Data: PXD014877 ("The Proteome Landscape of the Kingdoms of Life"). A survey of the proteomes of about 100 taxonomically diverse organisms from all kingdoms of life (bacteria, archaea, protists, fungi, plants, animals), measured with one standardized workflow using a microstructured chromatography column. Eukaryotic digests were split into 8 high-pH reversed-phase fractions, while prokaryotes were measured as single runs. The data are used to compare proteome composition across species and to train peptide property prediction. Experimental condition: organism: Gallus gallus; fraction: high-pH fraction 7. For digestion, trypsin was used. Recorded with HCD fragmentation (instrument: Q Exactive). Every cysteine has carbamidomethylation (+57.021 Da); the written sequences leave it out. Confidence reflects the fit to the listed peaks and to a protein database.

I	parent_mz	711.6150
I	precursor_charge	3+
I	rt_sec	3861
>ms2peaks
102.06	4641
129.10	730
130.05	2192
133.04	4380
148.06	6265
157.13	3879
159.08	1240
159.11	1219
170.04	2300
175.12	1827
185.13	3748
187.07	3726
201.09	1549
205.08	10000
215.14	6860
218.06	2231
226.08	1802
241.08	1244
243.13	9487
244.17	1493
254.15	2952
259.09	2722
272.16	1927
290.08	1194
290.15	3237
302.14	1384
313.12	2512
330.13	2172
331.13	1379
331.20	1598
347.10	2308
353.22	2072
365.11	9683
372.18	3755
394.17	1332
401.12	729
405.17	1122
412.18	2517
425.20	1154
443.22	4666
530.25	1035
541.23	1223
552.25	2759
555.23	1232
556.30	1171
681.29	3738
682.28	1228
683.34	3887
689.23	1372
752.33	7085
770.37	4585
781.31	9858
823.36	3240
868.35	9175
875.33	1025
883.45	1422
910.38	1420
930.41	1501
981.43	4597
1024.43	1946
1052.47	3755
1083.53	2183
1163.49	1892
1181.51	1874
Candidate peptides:
1) ENSVCSDTSENSAAEFDDR - 0.99
Backbone bonds with an ion: 10 of 18
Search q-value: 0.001
Source protein: Protein phosphatase 1 regulatory subunit 19 (URI1, A0A8V0ZSX9)
Taxon: Gallus gallus
Residues the ladder does not order: E1-S3, V4-E10
Assignments:
102.06 → a_1
133.04 → immonium C(cam)
175.12 → y_1
226.08 → b_2-H2O
290.15 → y_2
313.12 → b_3-H2O
331.13 → b_3
405.17 → y_3
412.18 → y_7++
552.25 → y_4
681.29 → y_5
752.33 → y_6
823.36 → y_7
875.33 → b_8-H2O
910.38 → y_8
1024.43 → y_9